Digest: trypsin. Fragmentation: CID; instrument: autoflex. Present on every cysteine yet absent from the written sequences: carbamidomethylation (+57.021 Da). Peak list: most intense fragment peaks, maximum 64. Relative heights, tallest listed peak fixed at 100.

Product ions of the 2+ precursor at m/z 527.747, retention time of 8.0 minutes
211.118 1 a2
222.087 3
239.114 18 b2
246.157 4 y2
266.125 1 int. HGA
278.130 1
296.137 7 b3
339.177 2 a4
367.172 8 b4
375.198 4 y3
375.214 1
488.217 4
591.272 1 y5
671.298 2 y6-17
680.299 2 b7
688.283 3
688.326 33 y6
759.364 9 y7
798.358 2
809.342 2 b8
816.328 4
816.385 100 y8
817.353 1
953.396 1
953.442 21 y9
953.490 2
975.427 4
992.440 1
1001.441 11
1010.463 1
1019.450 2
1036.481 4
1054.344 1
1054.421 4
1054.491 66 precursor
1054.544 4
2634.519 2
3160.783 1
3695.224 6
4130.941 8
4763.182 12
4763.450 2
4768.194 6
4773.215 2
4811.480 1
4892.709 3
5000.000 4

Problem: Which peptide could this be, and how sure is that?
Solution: THGAPTDEAR (confidence 0.99)